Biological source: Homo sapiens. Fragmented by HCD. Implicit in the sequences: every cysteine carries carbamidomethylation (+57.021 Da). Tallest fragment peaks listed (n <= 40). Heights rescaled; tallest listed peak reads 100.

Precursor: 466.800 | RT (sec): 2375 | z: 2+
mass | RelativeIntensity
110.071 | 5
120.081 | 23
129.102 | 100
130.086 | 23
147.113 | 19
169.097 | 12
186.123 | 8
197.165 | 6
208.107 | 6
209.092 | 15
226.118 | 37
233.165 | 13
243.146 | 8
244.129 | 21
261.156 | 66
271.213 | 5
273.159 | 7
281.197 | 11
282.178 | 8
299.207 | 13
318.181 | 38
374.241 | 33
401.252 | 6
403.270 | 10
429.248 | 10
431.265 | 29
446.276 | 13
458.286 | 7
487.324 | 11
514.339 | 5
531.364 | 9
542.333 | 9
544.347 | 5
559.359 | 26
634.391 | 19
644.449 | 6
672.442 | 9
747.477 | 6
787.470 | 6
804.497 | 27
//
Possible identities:
1. KGIFLINK (confidence 99%)
Calculated monoisotopic mass: 931.5855 Da
Cleavages seen: 7 of 7
Order taken from the database: none
Identified fragments: 120.081 is immonium F | 129.102 is y1-H2O | 130.086 is y1-NH3 | 147.113 is y1 | 169.097 is b2-NH3 | 186.123 is b2 | 243.146 is y2-H2O | 244.129 is y2-NH3 | 261.156 is y2 | 271.213 is a3 | 281.197 is b3-H2O | 282.178 is b3-NH3 | 299.207 is b3 | 318.181 is int. GIF | 374.241 is y3 | 429.248 is b4-NH3 | 431.265 is int. GIFL | 446.276 is b4 | 458.286 is parent-NH3 2+ | 487.324 is y4 | 531.364 is a5 | 542.333 is b5-NH3 | 559.359 is b5 | 634.391 is y5 | 644.449 is a6 | 672.442 is b6 | 747.477 is y6 | 787.470 is y7-NH3 | 804.497 is y7